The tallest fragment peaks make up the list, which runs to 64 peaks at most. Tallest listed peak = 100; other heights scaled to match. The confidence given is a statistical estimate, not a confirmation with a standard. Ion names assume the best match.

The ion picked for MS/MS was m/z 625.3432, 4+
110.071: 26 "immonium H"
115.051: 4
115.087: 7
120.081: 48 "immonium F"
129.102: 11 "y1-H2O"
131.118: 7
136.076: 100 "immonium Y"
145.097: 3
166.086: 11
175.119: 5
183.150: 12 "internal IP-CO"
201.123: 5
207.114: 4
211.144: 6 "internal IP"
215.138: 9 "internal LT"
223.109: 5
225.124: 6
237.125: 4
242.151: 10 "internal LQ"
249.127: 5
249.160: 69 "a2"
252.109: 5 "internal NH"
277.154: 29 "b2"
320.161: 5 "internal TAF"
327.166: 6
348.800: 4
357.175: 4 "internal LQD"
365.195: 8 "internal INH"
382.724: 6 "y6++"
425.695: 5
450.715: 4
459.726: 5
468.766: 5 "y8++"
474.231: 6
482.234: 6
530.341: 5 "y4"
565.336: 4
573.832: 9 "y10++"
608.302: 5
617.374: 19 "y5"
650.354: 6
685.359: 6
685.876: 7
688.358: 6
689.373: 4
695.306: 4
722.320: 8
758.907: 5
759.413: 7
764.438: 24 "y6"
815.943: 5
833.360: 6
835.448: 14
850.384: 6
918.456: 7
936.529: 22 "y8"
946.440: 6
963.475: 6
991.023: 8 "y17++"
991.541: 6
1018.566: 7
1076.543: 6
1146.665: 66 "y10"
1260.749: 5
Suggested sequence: LYLQDNQINHIPLTAFSNLRK - 90%
Molecular formula: C113H180N32O32
Calculated mass: 2497.3441 Da
Precursor error: -0.2 ppm
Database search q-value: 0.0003
Order taken from the database: L1-Y2, L3-Q4, D5-I11, P12-L13, T14-A15, N18-K21

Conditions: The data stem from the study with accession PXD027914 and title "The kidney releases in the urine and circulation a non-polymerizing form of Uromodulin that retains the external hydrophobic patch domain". The sample was sourced from Homo sapiens. Immunoprecipitation with anti-THP+EHP antibody; urea denaturation, TCEP reduction, chloroacetamide alkylation, PNGase F deglycosylation, trypsin/LysC or chymotrypsin digestion, C18 cleanup; Orbitrap Fusion Lumos (CID or EThcD) or Exploris 480 with FAIMS. Conditions of this sample: material: urine; method: Orbitrap Exploris 480, FAIMS 3 compensation voltages, 180 min gradient. Digestion protease: trypsin. How were the ions fragmented? By HCD.